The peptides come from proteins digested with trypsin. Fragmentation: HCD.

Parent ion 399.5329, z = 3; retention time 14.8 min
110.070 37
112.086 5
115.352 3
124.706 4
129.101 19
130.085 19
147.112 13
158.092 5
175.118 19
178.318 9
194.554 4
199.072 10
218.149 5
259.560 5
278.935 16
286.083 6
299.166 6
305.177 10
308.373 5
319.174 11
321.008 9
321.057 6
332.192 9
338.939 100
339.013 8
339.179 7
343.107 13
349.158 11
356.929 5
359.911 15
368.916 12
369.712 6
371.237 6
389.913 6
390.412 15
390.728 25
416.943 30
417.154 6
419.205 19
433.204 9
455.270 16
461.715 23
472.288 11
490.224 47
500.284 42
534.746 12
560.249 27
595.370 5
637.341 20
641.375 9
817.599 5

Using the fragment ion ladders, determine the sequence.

Neutral precursor mass: 1195.577 Da, from m/z 399.5329 at charge 3+.

Take water plus a proton (19.018) as the start and read the y series from the C-terminus:
y1 147.112: +128.094 = K
y2 218.149: +71.037 = A
y(n) 332.192: +114.043 = a mass that would fit N, or G + G
y(n) 560.249: +228.057 = C(+125.05)
Mass difference, last y ion to MH+: 636.34 = an open gap

For the b series, read from the N-terminus and start from a proton (1.007):
b(n) 371.237: +370.230 = an open gap
b(n) 500.284: +129.047 = E
b(n) 637.341: +137.057 = H

Combined: <gap 370.230>EHC(nem)<gap 114.043>AK. These steps give only the mass of each gap.

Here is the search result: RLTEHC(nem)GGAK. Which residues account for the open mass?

370.230 Da is RLT, whose residues add up to 370.233.
114.043 Da is GG, whose residues add up to 114.043.
The whole peptide comes to 1195.577 Da, against 1195.577 measured.

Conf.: almost certain
Ion assignments: H immonium at 110.07, R-NH3 immonium at 112.09, y1-H2O at 129.10, y1-NH3 at 130.09, y1 at 147.11, y2 at 218.15, b5++ at 319.17, y4 at 332.19, C(nem)GG internal at 343.11, y6++ at 349.16, b3 at 371.24, b6++ at 433.20, b7++ at 461.72, a4 at 472.29, b8++ at 490.22, b4 at 500.28, y5 at 560.25, b5 at 637.34